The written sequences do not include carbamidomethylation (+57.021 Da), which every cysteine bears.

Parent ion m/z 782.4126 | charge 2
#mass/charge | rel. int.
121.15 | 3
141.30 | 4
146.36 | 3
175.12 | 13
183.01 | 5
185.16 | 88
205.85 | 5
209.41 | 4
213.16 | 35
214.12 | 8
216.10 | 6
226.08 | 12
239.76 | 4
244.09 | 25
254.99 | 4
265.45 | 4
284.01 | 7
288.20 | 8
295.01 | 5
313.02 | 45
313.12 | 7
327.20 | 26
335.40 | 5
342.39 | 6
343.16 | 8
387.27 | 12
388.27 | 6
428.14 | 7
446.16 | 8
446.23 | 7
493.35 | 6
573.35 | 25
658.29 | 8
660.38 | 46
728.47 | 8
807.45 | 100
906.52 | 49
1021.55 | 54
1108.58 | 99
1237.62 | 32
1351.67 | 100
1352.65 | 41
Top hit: IVNESDVFSWVIR, probability 99%
Formula: C72H110N18O21
Calculated mass: 1562.8093 Da
Precursor error: +0.9 ppm
Measured neutral mass: 1562.811 Da
Explained peaks:
175.12: y1
185.16: a2
213.16: b2
214.12: VN internal
216.10: NE-CO internal
226.08: NE-H2O internal
244.09: NE internal
288.20: y2
327.20: b3
343.16: VNE internal
387.27: y3
573.35: y4
658.29: b6
660.38: y5
807.45: y6
906.52: y7
1021.55: y8
1108.58: y9
1237.62: y10
1351.67: y11

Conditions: The sample was taken from Homo sapiens. The protease used was trypsin. The experiment used HCD for fragmentation.